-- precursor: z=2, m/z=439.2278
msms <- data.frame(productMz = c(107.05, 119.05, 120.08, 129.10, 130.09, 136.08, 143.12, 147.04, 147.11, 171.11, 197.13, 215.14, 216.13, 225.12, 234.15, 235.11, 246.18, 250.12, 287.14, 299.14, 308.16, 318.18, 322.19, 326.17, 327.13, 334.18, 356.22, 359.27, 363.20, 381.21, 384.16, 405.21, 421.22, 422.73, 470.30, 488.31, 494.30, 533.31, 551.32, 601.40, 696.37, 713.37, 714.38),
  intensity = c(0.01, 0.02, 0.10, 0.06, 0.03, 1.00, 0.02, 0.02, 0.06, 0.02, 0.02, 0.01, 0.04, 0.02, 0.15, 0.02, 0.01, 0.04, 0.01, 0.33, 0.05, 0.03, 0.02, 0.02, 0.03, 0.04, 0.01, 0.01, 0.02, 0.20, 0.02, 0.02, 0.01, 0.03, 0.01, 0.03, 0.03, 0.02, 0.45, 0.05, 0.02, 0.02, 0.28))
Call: YYGIFSK (confidence 99%)
Molecular formula: C44H60N8O11; Mass error: +3.3 ppm; Organism: Methanococcus maripaludis; Residues whose order the peaks leave open: none
Fragment matches:
- 120.08: imm(F)
- 129.10: y1-H2O
- 130.09: y1-NH3
- 136.08: imm(Y)
- 143.12: internal GI-CO
- 147.11: y1
- 171.11: internal GI
- 216.13: y2-H2O
- 234.15: y2
- 235.11: internal FS
- 299.14: a2
- 318.18: internal GIF
- 327.13: b2
- 334.18: internal YGI
- 363.20: y3-H2O
- 381.21: y3
- 384.16: b3
- 405.21: internal GIFS
- 494.30: y4
- 533.31: y5-H2O
- 551.32: y5
- 696.37: y6-H2O
- 714.38: y6

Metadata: The study covers Nitratidesulfovibrio vulgaris str. Hildenborough and Methanococcus maripaludis S2. The sample: treatment: monoculture; material: whole cells; medium: CCMA medium, anaerobic, 37 °C; time: stationary phase. The protease used was trypsin. Instrument: Orbitrap Exploris 480, HCD.